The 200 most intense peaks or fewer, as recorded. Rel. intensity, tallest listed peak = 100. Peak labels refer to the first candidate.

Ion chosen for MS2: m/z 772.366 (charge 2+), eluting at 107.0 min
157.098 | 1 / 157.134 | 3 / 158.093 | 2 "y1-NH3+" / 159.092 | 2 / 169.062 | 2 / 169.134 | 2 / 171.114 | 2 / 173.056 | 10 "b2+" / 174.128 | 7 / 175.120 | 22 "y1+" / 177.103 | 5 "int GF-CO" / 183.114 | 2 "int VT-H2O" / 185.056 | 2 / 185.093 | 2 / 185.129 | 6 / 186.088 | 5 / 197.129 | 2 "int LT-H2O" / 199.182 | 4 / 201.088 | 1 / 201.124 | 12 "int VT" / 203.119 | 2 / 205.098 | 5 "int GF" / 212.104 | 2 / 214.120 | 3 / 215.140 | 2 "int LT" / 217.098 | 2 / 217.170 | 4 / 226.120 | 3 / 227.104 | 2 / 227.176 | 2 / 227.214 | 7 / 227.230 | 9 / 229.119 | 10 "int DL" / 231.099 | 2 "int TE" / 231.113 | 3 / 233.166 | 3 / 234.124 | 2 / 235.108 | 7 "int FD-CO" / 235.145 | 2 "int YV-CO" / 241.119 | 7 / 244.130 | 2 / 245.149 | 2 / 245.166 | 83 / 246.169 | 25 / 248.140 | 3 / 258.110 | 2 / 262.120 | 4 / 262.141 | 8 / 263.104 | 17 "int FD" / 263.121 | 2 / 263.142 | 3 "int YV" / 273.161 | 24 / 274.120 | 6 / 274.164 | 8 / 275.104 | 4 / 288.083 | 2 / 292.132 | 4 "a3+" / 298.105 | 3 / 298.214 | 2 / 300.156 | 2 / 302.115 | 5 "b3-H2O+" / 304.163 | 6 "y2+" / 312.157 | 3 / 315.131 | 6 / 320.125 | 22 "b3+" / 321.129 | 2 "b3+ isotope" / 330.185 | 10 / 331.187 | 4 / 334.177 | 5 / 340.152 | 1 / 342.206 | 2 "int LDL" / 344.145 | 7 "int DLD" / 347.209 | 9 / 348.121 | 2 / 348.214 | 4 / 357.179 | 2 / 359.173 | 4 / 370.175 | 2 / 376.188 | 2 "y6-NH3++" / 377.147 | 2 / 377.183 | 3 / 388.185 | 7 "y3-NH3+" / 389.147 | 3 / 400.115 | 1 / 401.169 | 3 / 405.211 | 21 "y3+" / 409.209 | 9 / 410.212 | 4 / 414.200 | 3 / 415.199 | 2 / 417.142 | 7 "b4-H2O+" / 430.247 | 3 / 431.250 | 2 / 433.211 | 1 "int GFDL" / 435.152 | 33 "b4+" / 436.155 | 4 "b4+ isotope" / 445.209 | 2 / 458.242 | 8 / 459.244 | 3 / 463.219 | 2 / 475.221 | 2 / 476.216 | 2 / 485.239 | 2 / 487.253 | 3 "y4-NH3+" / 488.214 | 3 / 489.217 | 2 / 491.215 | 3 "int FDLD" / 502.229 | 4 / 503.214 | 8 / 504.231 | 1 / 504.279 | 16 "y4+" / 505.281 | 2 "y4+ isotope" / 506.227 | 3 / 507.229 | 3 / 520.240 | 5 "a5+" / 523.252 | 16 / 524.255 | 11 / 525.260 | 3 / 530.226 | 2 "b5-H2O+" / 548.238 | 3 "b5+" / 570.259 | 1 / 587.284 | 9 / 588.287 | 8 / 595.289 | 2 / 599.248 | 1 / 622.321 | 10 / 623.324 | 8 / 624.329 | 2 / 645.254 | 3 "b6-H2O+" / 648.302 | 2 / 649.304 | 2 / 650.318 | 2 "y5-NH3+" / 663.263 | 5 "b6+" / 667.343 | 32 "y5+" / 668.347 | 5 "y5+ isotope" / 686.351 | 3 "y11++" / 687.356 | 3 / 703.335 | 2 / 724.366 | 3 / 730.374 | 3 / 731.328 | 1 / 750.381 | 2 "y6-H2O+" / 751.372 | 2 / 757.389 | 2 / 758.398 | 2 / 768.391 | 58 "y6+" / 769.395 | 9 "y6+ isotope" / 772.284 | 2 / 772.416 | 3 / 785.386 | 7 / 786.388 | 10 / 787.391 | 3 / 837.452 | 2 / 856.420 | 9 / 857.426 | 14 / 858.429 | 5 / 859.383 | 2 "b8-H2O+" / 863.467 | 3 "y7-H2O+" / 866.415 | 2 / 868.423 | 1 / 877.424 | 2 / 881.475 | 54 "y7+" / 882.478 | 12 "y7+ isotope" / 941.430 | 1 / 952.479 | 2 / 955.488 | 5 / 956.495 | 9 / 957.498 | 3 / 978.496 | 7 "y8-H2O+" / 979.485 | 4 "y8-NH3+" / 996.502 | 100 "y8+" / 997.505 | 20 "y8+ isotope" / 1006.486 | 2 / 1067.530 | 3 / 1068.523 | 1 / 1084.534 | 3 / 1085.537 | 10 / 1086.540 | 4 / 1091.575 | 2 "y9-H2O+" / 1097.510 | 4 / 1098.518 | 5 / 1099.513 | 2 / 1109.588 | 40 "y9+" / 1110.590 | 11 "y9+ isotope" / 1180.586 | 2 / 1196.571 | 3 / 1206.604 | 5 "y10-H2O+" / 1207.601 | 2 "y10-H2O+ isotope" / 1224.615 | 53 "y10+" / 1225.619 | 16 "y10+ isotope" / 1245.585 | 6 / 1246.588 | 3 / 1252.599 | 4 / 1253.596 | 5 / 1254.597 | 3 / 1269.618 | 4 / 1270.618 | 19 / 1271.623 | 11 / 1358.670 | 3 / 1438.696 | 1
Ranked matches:
#1 DGFDLDLTYVTER [99%]
PTMs: none
Chemical formula: C68H102N16O25
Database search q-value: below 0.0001
Species: Danio rerio

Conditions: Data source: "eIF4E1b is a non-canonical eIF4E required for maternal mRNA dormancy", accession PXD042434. Derived from Danio rerio. enzyme=trypsin. Fragmentation technique: HCD.